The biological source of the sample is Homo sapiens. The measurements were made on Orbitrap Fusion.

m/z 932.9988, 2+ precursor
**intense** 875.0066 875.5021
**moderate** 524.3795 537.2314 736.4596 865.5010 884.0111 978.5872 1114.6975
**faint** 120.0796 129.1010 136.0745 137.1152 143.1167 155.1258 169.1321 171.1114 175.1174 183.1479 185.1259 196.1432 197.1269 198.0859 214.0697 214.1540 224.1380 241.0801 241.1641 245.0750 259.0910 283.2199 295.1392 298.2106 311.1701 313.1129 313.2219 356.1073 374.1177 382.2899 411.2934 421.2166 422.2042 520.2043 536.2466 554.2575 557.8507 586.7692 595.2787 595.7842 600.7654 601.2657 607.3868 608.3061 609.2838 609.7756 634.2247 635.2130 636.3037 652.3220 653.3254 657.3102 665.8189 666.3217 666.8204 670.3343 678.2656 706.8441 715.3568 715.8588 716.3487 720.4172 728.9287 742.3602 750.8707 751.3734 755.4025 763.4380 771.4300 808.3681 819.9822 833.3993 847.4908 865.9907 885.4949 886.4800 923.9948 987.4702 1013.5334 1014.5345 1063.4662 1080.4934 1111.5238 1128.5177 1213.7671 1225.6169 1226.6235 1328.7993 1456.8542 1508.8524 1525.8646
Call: QIS(ph)QDVK(+8)LEPDILLR(+10)
Probability correct: 99%
Formula: C66[13C]12H136N15[15N]6O28P; Calculated mass: 1863.9826 Da; Mass error: +0.2 ppm; Share of listed intensity explained: 36%; Source protein: AMP deaminase 2 (AMPD2, Q01433)
Fragment matches: 185.1259: y1 | 214.1540: a2 | 224.1380: b2-H2O | 298.2106: y2 | 311.1701: b3-H3PO4 | 411.2934: y3 | 524.3795: y4 | 554.2575: b5-H3PO4 | 557.8507: y9++ | 607.3868: y10++ | 634.2247: b5-H2O | 635.2130: b5-NH3 | 653.3254: b6-H3PO4 | 720.4172: y12-NH3++ | 728.9287: y12++ | 736.4596: y6 | 763.4380: y13-H3PO4++ | 819.9822: y14-H3PO4++ | 847.4908: y7-H2O | 865.5010: y7 | 884.0111: precursor-H3PO4++ | 923.9948: precursor-H2O++ | 978.5872: y8 | 1111.5238: b9-H2O | 1114.6975: y9 | 1213.7671: y10 | 1328.7993: y11 | 1456.8542: y12 | 1525.8646: y13-H3PO4